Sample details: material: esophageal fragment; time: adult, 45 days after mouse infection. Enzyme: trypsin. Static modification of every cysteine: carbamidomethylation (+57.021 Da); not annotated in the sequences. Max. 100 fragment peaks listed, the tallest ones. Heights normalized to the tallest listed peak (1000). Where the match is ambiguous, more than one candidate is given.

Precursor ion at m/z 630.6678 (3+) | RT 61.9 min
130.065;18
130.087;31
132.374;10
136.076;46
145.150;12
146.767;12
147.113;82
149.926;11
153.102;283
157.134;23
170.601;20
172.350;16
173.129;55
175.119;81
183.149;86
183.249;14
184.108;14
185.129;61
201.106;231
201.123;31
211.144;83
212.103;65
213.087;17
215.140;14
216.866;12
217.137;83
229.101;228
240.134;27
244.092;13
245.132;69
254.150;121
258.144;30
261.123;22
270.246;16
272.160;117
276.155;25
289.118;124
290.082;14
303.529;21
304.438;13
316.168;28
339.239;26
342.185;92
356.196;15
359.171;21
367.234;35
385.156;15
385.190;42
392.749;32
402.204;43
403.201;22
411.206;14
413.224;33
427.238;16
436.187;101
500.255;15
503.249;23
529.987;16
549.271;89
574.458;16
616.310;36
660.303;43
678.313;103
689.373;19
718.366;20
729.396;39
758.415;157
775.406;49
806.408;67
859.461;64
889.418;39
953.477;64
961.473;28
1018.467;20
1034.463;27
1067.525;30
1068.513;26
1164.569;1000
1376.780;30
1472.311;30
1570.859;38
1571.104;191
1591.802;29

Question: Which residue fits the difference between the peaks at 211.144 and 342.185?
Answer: The gap amounts to 131.041; the matching residue is methionine (M) at residue mass 131.040.

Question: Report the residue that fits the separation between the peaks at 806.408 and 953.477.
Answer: Measured gap 147.069 versus residue mass 147.068: a match to phenylalanine (F).

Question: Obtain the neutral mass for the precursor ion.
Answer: 1888.982 Da, i.e. (m/z − 1.00728) × 3.

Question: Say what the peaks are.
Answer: [(130.09, "y1-NH3"), (147.11, "y1"), (183.15, "a2"), (211.14, "b2"), (254.15, "internal-LAS-H2O"), (258.14, "y2-H2O"), (272.16, "internal-LAS"), (276.16, "y2"), (316.17, "internal-MLA"), (342.19, "b3"), (359.17, "internal-PNF"), (403.20, "internal-MLAS"), (413.22, "internal-PMLA"), (436.19, "y3"), (500.26, "internal-PMLAS"), (549.27, "y4"), (616.31, "internal-PNFKE"), (660.30, "y5-H2O"), (678.31, "y5"), (718.37, "y12++"), (729.40, "internal-PNFKEI"), (806.41, "y6"), (953.48, "y7"), (1067.53, "y8"), (1164.57, "y9")]

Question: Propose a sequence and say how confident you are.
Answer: IPMLASLPNFKEICEK
Reliability: very strong
Could also be: none

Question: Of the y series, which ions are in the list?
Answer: y1, y2, y3, y4, y5, y6, y7, y8, y9 and y12.

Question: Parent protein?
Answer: Taurocyamine kinase (Smp_194770, P16641), residues 314 to 329 (not unique: other genes encoding it, 1).